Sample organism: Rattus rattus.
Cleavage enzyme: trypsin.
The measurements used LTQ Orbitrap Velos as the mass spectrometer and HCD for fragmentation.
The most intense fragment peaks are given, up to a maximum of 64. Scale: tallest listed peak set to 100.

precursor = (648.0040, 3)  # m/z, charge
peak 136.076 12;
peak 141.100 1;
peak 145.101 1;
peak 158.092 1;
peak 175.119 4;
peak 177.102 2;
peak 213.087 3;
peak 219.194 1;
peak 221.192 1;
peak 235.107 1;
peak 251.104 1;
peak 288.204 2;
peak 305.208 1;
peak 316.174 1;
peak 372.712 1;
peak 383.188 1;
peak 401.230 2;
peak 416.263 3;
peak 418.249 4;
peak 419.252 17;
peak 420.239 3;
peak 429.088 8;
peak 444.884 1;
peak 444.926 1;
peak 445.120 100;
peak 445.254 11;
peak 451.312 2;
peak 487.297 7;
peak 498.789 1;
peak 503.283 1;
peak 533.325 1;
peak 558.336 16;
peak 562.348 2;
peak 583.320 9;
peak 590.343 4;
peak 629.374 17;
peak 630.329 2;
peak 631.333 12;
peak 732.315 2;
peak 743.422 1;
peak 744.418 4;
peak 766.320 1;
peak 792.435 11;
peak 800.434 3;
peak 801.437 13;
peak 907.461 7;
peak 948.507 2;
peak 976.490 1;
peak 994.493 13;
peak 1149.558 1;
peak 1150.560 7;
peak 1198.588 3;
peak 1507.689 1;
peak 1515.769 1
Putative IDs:
1. (itraq8)-NPDLGFSDYAAAQLR (high, 99%)
Explained intensity: 48%
Cleavages seen: 13 of 14
Protein: Pre-mRNA-splicing factor SYF2 (Syf2, Q4QRB2)
Stretches of unproven order: P2-D3
Annotated peaks: 136.076 (Y immonium); 158.092 (y1-NH3); 175.119 (y1); 213.087 (int. PD); 235.107 (int. FS); 288.204 (y2); 305.208 (cleaved tag); 383.188 (int. PDLG); 416.263 (y3); 419.252 (b1); 487.297 (y4); 558.336 (y5); 629.374 (y6); 631.333 (b3); 744.418 (b4); 792.435 (y7); 801.437 (b5); 907.461 (y8); 948.507 (b6); 976.490 (y9-H2O); 994.493 (y9); 1150.560 (b8); 1198.588 (y11)